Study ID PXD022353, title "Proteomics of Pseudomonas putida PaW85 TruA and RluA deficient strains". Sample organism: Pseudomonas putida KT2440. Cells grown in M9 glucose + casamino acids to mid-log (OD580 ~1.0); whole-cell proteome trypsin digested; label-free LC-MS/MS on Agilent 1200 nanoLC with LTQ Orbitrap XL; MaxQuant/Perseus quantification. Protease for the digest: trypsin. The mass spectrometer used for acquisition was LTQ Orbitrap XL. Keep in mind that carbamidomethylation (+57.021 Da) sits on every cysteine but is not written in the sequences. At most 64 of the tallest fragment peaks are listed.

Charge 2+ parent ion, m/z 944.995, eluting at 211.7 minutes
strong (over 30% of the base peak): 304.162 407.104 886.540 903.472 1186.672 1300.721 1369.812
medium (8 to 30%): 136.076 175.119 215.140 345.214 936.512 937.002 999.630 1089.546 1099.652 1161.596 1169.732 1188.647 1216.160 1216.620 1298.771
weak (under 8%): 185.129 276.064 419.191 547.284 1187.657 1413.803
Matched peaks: 886.540 (y9), 999.630 (y10 +I), 1169.732 (y12 +GI), 1298.771 (y13 +E), 1369.812 (y14 +A), 276.064 (b2 +CD), 407.104 (b3 +M)
Peptide call: CDMIAEGIIGAVKEVGVK
Estimated probability: 90%
PTMs: only the fixed ones
Chemical formula: C81H141N21O26S2
Calculated monoisotopic mass: 1887.9798 Da
Bond coverage: 7 of 17
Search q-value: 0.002
Protein: Succinate--CoA ligase [ADP-forming] subunit beta (sucC, Q88FB2)
Location: 325-342
Residues whose order the peaks leave open: C1-D2, G7-I8, G10-K18